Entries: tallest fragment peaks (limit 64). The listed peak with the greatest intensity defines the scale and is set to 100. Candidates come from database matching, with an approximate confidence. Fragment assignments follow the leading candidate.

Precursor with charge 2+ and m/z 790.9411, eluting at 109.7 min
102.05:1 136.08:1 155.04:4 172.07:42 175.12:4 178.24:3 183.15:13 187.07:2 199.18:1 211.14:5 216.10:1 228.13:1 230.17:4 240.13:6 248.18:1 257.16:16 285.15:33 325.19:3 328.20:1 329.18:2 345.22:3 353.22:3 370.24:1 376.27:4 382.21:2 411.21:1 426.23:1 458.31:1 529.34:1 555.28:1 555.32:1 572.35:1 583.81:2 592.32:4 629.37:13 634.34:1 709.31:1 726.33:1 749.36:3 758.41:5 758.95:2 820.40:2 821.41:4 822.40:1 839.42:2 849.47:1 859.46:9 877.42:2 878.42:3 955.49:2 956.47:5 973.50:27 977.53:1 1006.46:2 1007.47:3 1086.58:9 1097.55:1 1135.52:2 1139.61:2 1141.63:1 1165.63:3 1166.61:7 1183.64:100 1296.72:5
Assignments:
y11	1183.64
b2	172.07
b3	285.15
y9	973.50
a3	257.16
y6	629.37
LP-CO internal	183.15
y10	1086.58
y8	859.46
y11-NH3	1166.61
y12	1296.72
y9-NH3	956.47
y7	758.41
LP internal	211.14
y1	175.12
b2-NH3	155.04
y11++	592.32
y3	345.22
PIN internal	325.19
y11-H2O	1165.63
y9-H2O	955.49
EG internal	187.07
INT internal	329.18
y11-NH3++	583.81
y5-NH3	555.32
PINT internal	426.23
imm E	102.05
NT internal	216.10
PINTE internal	555.28
y4	458.31
NI internal	228.13
y3-NH3	328.20
y5	572.35
Proposed peptides:
  GNILPINTEGNIGIR, almost certain, 99%
Calculated monoisotopic mass: 1579.8682 Da
Precursor error: -0.4 ppm
Bond coverage: 12 of 14
From protein: medium-chain acyl-CoA ligase (ACSM1, A0ABI7Z394)
Position in protein: 405-419
Neutral mass: 1579.868 Da
Order not shown by the fragments: G1-N2, G13-I14

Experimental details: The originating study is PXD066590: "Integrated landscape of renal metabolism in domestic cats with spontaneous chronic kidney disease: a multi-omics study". This one is from Felis catus. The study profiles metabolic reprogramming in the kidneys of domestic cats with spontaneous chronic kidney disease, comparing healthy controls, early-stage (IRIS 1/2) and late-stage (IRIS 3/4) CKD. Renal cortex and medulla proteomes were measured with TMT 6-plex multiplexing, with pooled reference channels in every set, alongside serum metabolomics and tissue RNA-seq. Recorded for this sample: material: kidney cortex. Proteins were digested with trypsin. The instrument used was Orbitrap Fusion Lumos.